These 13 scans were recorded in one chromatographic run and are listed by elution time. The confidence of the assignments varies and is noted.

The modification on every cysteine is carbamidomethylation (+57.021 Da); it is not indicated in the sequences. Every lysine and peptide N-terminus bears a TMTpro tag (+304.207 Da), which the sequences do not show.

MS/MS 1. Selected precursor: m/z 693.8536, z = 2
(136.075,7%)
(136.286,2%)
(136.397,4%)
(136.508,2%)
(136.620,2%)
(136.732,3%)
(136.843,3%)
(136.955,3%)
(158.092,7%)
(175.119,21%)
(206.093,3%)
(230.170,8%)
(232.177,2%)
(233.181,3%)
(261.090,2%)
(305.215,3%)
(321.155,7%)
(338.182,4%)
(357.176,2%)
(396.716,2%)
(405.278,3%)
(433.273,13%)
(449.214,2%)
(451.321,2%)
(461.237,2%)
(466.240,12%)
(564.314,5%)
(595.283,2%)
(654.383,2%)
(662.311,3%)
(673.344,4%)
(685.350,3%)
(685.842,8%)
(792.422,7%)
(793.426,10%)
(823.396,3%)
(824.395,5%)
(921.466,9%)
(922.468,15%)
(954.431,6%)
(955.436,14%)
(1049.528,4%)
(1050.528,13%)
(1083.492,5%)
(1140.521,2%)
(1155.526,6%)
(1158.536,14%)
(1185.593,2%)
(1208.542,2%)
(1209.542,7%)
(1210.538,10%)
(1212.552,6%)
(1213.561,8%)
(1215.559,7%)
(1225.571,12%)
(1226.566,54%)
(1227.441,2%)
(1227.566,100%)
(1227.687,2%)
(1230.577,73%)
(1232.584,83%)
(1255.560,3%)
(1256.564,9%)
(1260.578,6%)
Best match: QMEVEQYR
Est. probability: 0.99
PTMs: only the fixed ones; Precursor error: -0.5 ppm; Share of listed intensity explained: 18%; Protein match: V-type proton ATPase subunit G 2 (Atp6v1g2, Q9WTT4); Precursor neutral mass: 1385.693 Da; Specificity: one end was not made by the enzyme
Peak assignments: 175.119 (y1), 338.182 (y2), 466.240 (y3), 595.283 (y4), 823.396 (y6), 954.431 (y7), 433.273 (b1), 564.314 (b2), 792.422 (b4), 921.466 (b5), 1049.528 (b6), 158.092 (y1-NH3), 321.155 (y2-NH3), 449.214 (y3-NH3), 405.278 (a1), 136.075 (imm Y), 305.215 (whole tag)

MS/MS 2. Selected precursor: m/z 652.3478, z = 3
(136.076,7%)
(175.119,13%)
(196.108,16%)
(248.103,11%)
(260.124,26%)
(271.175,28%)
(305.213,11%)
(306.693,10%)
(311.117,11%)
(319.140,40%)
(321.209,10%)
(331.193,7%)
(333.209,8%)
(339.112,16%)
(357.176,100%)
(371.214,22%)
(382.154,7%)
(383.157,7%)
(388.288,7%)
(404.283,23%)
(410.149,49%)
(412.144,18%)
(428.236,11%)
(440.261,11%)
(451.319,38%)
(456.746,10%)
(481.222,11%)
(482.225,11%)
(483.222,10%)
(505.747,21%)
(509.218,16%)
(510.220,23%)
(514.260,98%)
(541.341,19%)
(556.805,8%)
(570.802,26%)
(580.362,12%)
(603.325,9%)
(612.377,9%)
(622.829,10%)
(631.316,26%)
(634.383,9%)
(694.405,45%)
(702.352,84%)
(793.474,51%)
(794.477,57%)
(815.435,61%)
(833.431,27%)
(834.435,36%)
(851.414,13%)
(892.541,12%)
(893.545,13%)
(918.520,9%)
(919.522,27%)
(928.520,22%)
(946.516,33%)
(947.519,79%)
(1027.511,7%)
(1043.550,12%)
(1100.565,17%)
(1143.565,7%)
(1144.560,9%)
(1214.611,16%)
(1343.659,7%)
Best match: VHAENGDIIAQEQAR
Est. probability: 0.99
PTMs: only the fixed ones; Precursor error: +1.2 ppm; Share of listed intensity explained: 37%; Protein match: Dihydropyrimidinase-related protein 3 (Dpysl3, Q62188); Precursor neutral mass: 1954.022 Da; Specificity: one end was not made by the enzyme
Peak assignments: 175.119 (y1), 631.316 (y5), 702.352 (y6), 815.435 (y7), 928.520 (y8), 1043.550 (y9), 1100.565 (y10), 1214.611 (y11), 1343.659 (y12), 404.283 (b1), 541.341 (b2), 271.175 (b2++), 612.377 (b3), 306.693 (b3++), 371.214 (b4++), 428.236 (b5++), 456.746 (b6++), 1027.511 (b7), 514.260 (b7++), 570.802 (b8++), 505.747 (b7-NH3++), 305.213 (whole tag)

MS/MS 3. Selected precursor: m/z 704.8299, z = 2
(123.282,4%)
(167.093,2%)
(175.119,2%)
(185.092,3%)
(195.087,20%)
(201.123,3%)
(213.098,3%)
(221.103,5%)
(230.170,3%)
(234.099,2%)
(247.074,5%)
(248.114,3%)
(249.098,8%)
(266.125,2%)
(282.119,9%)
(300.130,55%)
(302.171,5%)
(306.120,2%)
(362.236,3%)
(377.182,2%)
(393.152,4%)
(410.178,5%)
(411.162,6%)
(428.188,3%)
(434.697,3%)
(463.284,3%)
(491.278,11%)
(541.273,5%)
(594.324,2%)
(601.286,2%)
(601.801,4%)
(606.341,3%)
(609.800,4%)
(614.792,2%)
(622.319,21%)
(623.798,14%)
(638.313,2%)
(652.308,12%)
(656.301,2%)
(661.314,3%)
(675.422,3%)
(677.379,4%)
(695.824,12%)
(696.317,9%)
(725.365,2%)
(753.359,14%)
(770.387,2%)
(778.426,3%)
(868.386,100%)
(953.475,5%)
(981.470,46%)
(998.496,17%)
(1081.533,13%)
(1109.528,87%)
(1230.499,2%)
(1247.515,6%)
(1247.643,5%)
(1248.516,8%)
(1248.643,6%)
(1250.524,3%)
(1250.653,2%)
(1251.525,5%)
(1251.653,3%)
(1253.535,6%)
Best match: GEMMDLQHGS
Est. probability: 0.99
PTMs: only the fixed ones; Precursor error: +0.4 ppm; Share of listed intensity explained: 77%; Precursor neutral mass: 1407.645 Da; Specificity: one end was not made by the enzyme
Peak assignments: 300.130 (y3), 428.188 (y4), 541.273 (y5), 656.301 (y6), 362.236 (b1), 491.278 (b2), 622.319 (b3), 753.359 (b4), 868.386 (b5), 981.470 (b6), 1109.528 (b7), 623.798 (b8++), 652.308 (b9++), 282.119 (y3-H2O), 410.178 (y4-H2O), 411.162 (y4-NH3), 614.792 (b8-H2O++), 463.284 (a2), 594.324 (a3), 725.365 (a4), 953.475 (a6), 1081.533 (a7), 695.824 (prec-H2O++), 696.317 (prec-NH3++), 167.093 (int. HG-CO), 195.087 (int. HG), 247.074 (int. MD), 266.125 (int. QH)

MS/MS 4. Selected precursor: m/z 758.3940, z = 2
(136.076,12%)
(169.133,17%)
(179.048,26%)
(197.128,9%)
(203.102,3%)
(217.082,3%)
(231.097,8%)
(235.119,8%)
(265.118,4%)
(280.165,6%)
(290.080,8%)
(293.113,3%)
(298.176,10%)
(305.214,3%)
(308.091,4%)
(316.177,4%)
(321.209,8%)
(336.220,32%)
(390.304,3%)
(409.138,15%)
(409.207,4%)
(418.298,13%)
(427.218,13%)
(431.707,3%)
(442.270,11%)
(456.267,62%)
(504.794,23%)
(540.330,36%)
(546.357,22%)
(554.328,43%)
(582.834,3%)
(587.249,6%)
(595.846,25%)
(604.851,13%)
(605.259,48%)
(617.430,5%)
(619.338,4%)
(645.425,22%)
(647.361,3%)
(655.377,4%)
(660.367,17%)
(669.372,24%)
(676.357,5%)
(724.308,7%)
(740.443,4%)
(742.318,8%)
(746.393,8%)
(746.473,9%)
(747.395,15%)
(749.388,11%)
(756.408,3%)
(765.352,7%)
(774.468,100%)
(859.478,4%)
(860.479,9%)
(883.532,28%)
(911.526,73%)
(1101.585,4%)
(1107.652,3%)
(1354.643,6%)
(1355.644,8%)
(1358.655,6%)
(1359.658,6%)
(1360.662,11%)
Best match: LQVEHPVTEC
Est. probability: 0.99
PTMs: only the fixed ones; Precursor error: +0.7 ppm; Share of listed intensity explained: 75%; Protein match: Propionyl-CoA carboxylase alpha chain, mitochondrial (Pcca, Q91ZA3); Precursor neutral mass: 1514.773 Da; Specificity: one end was not made by the enzyme
Peak assignments: 179.048 (y1), 308.091 (y2), 409.138 (y3), 605.259 (y5), 742.318 (y6), 418.298 (b1), 546.357 (b2), 645.425 (b3), 774.468 (b4), 911.526 (b5), 456.267 (b5++), 504.794 (b6++), 1107.652 (b7), 554.328 (b7++), 604.851 (b8++), 669.372 (b9++), 290.080 (y2-H2O), 587.249 (y5-H2O), 724.308 (y6-H2O), 595.846 (b8-H2O++), 660.367 (b9-H2O++), 390.304 (a1), 617.430 (a3), 746.473 (a4), 883.532 (a5), 749.388 (prec-H2O++), 169.133 (int. PV-CO), 197.128 (int. PV), 203.102 (int. TE-CO), 231.097 (int. TE), 235.119 (int. HP), 280.165 (int. PVT-H2O), 298.176 (int. PVT), 427.218 (int. PVTE), 305.214 (whole tag)

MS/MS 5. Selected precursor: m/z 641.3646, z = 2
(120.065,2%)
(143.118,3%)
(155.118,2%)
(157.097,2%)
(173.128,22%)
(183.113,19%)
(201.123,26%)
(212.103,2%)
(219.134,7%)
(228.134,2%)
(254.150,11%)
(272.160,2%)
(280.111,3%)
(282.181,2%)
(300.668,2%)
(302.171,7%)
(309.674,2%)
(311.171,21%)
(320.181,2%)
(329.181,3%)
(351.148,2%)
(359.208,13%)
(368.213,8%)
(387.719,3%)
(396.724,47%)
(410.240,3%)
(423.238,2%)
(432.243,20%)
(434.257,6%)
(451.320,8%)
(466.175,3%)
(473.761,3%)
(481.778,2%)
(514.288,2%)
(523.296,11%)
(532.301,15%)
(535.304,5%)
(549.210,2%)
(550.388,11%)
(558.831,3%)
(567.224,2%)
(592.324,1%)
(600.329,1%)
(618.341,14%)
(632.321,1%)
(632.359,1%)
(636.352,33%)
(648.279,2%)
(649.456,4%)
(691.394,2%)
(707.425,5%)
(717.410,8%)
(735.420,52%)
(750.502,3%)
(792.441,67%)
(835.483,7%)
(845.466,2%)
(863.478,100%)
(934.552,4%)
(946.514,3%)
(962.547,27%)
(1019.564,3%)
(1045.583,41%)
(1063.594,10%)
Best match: ETTVGAVTVT
Est. probability: 0.99
PTMs: only the fixed ones; Precursor error: -0.1 ppm; Share of listed intensity explained: 63%; Protein match: Transportin-3 (Tnpo3, Q6P2B1); Precursor neutral mass: 1280.715 Da; Specificity: one end was not made by the enzyme
Peak assignments: 120.065 (y1), 219.134 (y2), 320.181 (y3), 434.257 (b1), 535.304 (b2), 636.352 (b3), 735.420 (b4), 792.441 (b5), 863.478 (b6), 962.547 (b7), 1063.594 (b8), 201.123 (y2-H2O), 302.171 (y3-H2O), 618.341 (b3-H2O), 717.410 (b4-H2O), 845.466 (b6-H2O), 1045.583 (b8-H2O), 707.425 (a4), 835.483 (a6), 934.552 (a7), 632.359 (prec-H2O++), 157.097 (int. VG), 228.134 (int. VGA), 254.150 (int. AVT-H2O), 272.160 (int. AVT), 329.181 (int. TVGA)

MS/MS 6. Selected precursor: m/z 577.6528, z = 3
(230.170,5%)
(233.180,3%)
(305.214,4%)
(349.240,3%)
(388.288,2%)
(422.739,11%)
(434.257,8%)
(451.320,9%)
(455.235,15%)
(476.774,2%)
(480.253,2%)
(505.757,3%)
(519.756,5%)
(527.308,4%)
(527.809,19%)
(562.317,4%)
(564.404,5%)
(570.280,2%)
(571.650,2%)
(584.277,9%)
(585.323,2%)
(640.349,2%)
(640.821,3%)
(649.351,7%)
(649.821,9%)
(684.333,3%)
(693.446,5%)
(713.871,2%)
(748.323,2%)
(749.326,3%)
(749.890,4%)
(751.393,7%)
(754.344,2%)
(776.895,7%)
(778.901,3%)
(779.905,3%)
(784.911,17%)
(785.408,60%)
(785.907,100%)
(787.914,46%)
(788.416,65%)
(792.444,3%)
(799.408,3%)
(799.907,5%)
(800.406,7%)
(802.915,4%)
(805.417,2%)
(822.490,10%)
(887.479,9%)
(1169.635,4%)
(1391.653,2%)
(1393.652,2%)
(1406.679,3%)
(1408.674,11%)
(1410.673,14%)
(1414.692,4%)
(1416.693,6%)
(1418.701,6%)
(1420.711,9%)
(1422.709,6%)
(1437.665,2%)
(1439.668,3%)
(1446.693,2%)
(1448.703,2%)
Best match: EQPLDEELK with a sodium ion in place of a proton (+21.982 Da); the site is not settled
Est. probability: 0.40
Precursor neutral mass: 1729.937 Da
Peak assignments: 451.320 (y1), 564.404 (y2), 693.446 (y3), 422.739 (y4++), 480.253 (y5++), 1169.635 (y7), 585.323 (y7++), 649.351 (y8++), 434.257 (b1), 562.317 (b2), 887.479 (b5), 640.349 (y8-H2O++), 571.650 (prec-H2O+++), 305.214 (whole tag)

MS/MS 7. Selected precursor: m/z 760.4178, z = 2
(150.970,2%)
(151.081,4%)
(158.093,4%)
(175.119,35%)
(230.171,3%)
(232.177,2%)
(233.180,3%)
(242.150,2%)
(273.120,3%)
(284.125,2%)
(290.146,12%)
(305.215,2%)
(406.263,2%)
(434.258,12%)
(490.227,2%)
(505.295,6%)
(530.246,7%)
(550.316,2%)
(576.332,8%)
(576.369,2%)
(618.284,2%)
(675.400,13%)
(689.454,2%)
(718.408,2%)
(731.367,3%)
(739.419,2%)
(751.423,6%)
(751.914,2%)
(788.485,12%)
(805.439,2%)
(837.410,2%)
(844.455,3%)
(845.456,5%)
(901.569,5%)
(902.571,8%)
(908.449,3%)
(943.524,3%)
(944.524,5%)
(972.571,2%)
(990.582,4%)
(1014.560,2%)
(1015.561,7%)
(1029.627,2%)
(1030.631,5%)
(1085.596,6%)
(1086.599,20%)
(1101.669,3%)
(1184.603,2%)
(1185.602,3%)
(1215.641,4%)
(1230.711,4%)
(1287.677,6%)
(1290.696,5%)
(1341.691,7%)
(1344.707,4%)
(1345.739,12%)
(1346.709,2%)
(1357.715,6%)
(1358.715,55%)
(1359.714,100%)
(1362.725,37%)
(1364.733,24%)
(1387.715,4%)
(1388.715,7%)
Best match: EAAVLLQAEDR selected as M+1
Est. probability: 0.90
PTMs: only the fixed ones; Share of listed intensity explained: 36%; Protein match: Malonyl-CoA decarboxylase, mitochondrial (Mlycd, Q99J39); Precursor neutral mass: 1518.821 Da (M+1 peak)
Peak assignments: 175.119 (y1), 290.146 (y2), 490.227 (y4), 618.284 (y5), 731.367 (y6), 844.455 (y7), 943.524 (y8), 1014.560 (y9), 1085.596 (y10), 434.258 (b1), 505.295 (b2), 576.332 (b3), 675.400 (b4), 788.485 (b5), 901.569 (b6), 1029.627 (b7), 158.093 (y1-NH3), 273.120 (y2-NH3), 406.263 (a1), 242.150 (int. AAV), 305.215 (whole tag), 845.456 (y7 13C), 902.571 (b6 13C), 944.524 (y8 13C), 1015.561 (y9 13C), 1030.631 (b7 13C), 1086.599 (y10 13C)

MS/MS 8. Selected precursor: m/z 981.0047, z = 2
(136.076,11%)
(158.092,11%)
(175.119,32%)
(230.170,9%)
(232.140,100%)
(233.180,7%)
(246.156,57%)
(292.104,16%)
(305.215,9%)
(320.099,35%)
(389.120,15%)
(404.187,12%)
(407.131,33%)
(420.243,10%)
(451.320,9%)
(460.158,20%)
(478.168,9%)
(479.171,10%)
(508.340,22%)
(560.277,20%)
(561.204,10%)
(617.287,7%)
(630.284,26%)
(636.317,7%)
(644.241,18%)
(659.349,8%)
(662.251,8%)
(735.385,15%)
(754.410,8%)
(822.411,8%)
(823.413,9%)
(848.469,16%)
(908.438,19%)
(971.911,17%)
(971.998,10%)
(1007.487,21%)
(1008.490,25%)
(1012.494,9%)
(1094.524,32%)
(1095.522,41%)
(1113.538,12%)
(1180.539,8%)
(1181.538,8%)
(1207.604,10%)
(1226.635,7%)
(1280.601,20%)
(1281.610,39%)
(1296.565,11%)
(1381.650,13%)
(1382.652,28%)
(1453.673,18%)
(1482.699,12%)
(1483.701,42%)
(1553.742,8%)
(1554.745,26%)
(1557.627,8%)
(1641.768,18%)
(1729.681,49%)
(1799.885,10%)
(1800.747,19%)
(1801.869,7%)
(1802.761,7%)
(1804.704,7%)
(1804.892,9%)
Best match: DESVITEEMN[+0.9840]GK
Est. probability: 0.98
PTMs: deamidation on N10; Precursor error: -0.4 ppm; Share of listed intensity explained: 18%; Protein match: Band 4.1-like protein 2 (Epb41l2, O70318); Precursor neutral mass: 1959.995 Da
Peak assignments: 451.320 (y1), 508.340 (y2), 754.410 (y4), 1012.494 (y6), 1113.538 (y7), 1226.635 (y8), 420.243 (b1), 636.317 (b3), 735.385 (b4), 848.469 (b5), 1207.604 (b8), 1453.673 (b10), 1095.522 (y7-H2O), 971.998 (prec-H2O++), 305.215 (whole tag)

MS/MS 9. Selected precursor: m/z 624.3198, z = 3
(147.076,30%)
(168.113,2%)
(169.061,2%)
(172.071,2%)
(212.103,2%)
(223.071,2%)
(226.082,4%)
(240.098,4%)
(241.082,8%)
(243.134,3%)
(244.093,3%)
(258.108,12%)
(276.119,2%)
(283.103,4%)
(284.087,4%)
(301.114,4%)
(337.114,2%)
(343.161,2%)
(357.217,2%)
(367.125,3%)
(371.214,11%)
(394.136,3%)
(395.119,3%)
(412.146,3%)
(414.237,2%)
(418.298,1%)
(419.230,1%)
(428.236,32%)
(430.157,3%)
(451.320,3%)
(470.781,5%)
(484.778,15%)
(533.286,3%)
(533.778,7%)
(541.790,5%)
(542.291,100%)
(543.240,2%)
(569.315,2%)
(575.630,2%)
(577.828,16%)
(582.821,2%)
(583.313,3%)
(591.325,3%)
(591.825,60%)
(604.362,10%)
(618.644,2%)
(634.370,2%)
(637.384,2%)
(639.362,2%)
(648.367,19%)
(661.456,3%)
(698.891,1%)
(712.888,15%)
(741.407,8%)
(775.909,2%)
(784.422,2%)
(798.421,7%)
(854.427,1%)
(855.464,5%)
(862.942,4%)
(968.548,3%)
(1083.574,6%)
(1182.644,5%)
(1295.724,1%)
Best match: LGEHNIDVLEGNEQ
Est. probability: 0.99
PTMs: only the fixed ones; Precursor error: -0.9 ppm; Share of listed intensity explained: 79%; Protein match: Trypsin (P00761); Precursor neutral mass: 1869.938 Da; Specificity: one end was not made by the enzyme
Peak assignments: 147.076 (y1), 276.119 (y2), 418.298 (b1), 604.362 (b3), 371.214 (b4++), 855.464 (b5), 428.236 (b5++), 968.548 (b6), 484.778 (b6++), 1083.574 (b7), 542.291 (b7++), 1182.644 (b8), 591.825 (b8++), 1295.724 (b9), 648.367 (b9++), 712.888 (b10++), 798.421 (b12++), 862.942 (b13++), 258.108 (y2-H2O), 430.157 (y4-NH3), 419.230 (b5-H2O++), 533.286 (b7-H2O++), 533.778 (b7-NH3++), 582.821 (b8-H2O++), 583.313 (b8-NH3++), 639.362 (b9-H2O++), 854.427 (b13-NH3++), 618.644 (prec-NH3+++), 172.071 (int. GN), 226.082 (int. NE-H2O), 243.134 (int. LE), 244.093 (int. NE), 283.103 (int. EGN-H2O), 301.114 (int. EGN), 343.161 (int. NID)

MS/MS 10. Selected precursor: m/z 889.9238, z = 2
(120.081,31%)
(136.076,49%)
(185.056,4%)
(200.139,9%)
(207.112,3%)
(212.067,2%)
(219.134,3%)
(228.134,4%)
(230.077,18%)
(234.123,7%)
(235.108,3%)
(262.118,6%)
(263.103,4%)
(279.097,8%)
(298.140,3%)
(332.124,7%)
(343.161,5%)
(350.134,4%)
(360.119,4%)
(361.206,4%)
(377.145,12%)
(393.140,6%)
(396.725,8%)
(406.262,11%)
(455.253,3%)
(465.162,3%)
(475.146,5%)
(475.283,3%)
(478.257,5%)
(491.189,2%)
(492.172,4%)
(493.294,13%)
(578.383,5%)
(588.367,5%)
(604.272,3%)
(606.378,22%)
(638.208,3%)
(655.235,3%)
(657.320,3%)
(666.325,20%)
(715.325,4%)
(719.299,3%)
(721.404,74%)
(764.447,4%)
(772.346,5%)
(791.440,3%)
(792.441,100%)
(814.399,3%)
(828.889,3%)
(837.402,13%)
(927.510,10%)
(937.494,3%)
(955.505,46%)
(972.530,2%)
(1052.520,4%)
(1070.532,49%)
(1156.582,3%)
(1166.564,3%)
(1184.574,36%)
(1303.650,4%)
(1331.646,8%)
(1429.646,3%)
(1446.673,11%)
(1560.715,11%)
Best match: TSIDAYDNFDNIS
Est. probability: 0.99
PTMs: only the fixed ones; Precursor error: -0.0 ppm; Share of listed intensity explained: 84%; Precursor neutral mass: 1777.833 Da; Specificity: one end was not made by the enzyme
Peak assignments: 219.134 (y2), 406.262 (b1), 493.294 (b2), 606.378 (b3), 721.404 (b4), 792.441 (b5), 955.505 (b6), 1070.532 (b7), 1184.574 (b8), 1331.646 (b9), 1446.673 (b10), 1560.715 (b11), 475.283 (b2-H2O), 588.367 (b3-H2O), 937.494 (b6-H2O), 1052.520 (b7-H2O), 1166.564 (b8-H2O), 1429.646 (b10-NH3), 578.383 (a3), 764.447 (a5), 927.510 (a6), 1156.582 (a8), 1303.650 (a9), 200.139 (int. NI-CO), 207.112 (int. AY-CO), 228.134 (int. NI), 230.077 (int. DN), 234.123 (int. NF-CO), 235.108 (int. AY), 262.118 (int. NF), 263.103 (int. FD), 279.097 (int. YD), 343.161 (int. DNI), 350.134 (int. DAY), 377.145 (int. DNF), 393.140 (int. YDN), 465.162 (int. DAYD), 491.189 (int. NFDN), 492.172 (int. DNFD), 120.081 (imm F), 136.076 (imm Y)

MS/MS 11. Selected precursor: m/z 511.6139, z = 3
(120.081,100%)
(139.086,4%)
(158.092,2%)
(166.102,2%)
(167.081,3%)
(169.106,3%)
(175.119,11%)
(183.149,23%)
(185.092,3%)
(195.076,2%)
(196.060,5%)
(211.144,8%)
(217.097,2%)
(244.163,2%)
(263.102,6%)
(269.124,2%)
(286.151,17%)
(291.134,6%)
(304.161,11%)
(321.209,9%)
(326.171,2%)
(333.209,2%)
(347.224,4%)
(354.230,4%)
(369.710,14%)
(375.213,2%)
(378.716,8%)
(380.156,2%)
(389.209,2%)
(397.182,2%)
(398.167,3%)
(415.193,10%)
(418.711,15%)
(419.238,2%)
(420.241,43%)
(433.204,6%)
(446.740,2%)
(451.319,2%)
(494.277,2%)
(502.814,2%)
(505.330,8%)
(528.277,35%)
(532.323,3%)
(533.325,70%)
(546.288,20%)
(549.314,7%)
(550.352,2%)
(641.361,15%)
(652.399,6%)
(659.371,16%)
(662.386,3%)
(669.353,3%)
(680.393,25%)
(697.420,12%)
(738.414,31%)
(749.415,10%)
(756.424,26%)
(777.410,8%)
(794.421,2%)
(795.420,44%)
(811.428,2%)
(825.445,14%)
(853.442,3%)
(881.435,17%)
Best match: unassigned
Precursor neutral mass: 1531.820 Da

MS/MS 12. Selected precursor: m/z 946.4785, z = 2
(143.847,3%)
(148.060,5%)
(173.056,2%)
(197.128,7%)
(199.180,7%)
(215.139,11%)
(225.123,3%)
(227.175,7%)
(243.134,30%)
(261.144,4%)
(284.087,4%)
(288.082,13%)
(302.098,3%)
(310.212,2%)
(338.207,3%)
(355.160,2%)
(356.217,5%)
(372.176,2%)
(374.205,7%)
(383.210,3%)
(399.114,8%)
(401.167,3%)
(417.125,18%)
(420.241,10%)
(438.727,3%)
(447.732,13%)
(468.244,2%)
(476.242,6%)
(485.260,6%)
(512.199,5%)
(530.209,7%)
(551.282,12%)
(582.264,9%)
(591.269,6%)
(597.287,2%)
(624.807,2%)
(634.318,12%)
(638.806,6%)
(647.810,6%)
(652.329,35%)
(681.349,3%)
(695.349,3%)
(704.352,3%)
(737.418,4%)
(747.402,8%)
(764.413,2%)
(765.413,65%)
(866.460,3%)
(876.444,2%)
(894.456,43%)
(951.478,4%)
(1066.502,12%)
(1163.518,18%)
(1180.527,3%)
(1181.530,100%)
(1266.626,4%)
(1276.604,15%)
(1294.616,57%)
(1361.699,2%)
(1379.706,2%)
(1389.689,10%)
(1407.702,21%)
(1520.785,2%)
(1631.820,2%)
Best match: unidentified
Precursor neutral mass: 1890.942 Da

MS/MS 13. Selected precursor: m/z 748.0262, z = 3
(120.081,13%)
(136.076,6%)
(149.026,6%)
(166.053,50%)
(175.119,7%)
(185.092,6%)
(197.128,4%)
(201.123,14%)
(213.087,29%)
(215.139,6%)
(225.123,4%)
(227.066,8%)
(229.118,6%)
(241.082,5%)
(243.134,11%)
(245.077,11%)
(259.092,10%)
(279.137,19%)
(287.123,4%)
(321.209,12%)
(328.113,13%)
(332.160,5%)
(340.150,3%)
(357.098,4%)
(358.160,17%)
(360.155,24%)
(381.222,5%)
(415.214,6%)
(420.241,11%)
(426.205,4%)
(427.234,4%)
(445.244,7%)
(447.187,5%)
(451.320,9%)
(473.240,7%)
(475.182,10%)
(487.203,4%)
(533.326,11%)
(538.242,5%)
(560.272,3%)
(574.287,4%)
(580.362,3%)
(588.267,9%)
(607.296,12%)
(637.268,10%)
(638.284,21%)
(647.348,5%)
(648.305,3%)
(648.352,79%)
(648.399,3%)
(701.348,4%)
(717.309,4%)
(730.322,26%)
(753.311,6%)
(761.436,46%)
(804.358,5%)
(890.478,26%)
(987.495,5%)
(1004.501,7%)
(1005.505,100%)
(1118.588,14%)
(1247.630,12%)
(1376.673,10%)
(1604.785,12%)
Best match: DIDIEDLEELDPDFIM[+15.9949]
Est. probability: 0.99
PTMs: oxidation on M16; Precursor error: -0.1 ppm; Share of listed intensity explained: 78%; Protein match: Eukaryotic translation initiation factor 3 subunit A (Eif3a, P23116); Precursor neutral mass: 2241.057 Da; Specificity: one end was not made by the enzyme
Peak assignments: 166.053 (y1), 279.137 (y2), 426.205 (y3), 638.284 (y5), 753.311 (y6), 420.241 (b1), 533.326 (b2), 648.352 (b3), 761.436 (b4), 890.478 (b5), 1005.505 (b6), 1118.588 (b7), 1247.630 (b8), 1376.673 (b9), 1604.785 (b11), 215.139 (y2-CH4SO), 574.287 (y5-CH4SO), 987.495 (b6-H2O), 185.092 (int. DP-CO), 201.123 (int. ID-CO), 213.087 (int. DP), 225.123 (int. IE-H2O), 227.066 (int. ED-H2O), 229.118 (int. ID), 241.082 (int. EE-H2O), 243.134 (int. IE), 245.077 (int. ED), 259.092 (int. EE), 328.113 (int. DPD), 340.150 (int. DIE-H2O), 358.160 (int. DIE), 360.155 (int. PDF), 473.240 (int. PDFI), 475.182 (int. DPDF), 487.203 (int. EDLE), 120.081 (imm F)

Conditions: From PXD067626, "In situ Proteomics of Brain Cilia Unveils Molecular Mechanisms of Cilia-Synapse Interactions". Sample origin: Mus musculus. Enzyme used for proteolysis: trypsin. For these spectra the fragmentation method was HCD.